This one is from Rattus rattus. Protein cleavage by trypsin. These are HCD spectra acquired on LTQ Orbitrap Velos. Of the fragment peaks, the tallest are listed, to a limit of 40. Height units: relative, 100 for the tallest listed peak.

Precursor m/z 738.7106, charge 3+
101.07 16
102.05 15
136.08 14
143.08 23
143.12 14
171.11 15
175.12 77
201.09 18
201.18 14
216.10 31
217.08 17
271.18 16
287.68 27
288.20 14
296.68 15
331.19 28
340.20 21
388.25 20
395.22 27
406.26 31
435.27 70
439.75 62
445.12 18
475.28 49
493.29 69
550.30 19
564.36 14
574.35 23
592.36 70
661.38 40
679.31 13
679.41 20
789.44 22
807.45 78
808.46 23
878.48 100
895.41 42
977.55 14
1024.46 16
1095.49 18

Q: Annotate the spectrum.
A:
175.12: y1
288.20: y2
435.27: y3
550.30: y4
895.41: y7
1024.46: y8
1095.49: y9
406.26: b1
493.29: b2
592.36: b3
807.45: b5
878.48: b6
977.55: b7
271.18: y2-NH3
475.28: b2-H2O
574.35: b3-H2O
661.38: b4-H2O
789.44: b5-H2O
564.36: a3
143.08: int(AA)
143.12: int(AV-CO)
171.11: int(AV)
201.09: int(AE)
216.10: int(SQ)
217.08: int(ES)
101.07: Imm-Q
102.05: Imm-E

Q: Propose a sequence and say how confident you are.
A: [+304.2054]-TSVSQAVAAAESEEDFLR
Est. probability: 0.99

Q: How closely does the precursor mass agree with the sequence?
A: Calculation gives m/z 738.7112, hence an error of -0.9 ppm.

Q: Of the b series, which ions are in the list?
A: b1, b2, b3, b5, b6 and b7.